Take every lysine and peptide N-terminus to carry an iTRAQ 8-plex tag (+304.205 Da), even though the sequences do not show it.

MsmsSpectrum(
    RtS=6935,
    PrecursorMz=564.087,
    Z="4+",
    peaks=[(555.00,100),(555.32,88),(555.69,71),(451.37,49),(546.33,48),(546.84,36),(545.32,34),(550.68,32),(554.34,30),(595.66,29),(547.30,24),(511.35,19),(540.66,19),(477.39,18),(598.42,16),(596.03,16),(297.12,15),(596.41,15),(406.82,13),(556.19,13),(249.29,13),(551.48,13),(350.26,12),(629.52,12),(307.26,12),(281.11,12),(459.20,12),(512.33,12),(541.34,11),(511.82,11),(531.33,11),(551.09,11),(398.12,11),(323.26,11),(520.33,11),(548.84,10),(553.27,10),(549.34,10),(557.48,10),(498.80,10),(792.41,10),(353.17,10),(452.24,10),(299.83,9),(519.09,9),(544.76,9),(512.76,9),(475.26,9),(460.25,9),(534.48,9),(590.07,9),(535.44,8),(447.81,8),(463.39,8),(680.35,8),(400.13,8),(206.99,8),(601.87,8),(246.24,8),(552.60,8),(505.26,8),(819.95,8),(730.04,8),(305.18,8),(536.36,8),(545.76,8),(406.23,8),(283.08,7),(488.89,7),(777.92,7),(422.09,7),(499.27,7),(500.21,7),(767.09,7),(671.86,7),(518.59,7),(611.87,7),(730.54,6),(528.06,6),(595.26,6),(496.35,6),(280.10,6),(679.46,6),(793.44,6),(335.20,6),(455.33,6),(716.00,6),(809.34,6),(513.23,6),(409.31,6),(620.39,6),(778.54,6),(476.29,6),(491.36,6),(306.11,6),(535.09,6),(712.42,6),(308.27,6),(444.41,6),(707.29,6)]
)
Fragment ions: 451.37 -> y1 +K; 598.42 -> y2 +F; 680.35 -> y9(2+); 730.04 -> y10(2+) +V; 629.52 -> b8(2+); 553.27 -> a2; 452.24 -> y1 13C
Top candidate: LYTLVTYVPVTTFK
Confidence: probable, 90%
Competing matches: n/a
Elemental formula: C95[13C]14H173N21[15N]2O27
Theoretical neutral mass: 2252.3282 Da
Share of listed intensity explained: 8%
Bond coverage: 5 of 13
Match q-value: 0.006
Observed mass: 2252.319 Da

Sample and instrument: The sample comes from Rattus norvegicus. Sample conditions: strain: Sprague Dawley; material: primary neonatal cardiomyocytes; treatment: anti-Flag immunoprecipitation; medium: DMEM/F12 with 10% fetal bovine serum; mixed conditions: 3 Flag-MEF2A transfected and 3 non-transfected control IPs. Proteolytic enzyme: trypsin. Mass spectrometer: Orbitrap Fusion. Fragmentation method: CID. Expect fragment mass errors of up to 0.5 m/z.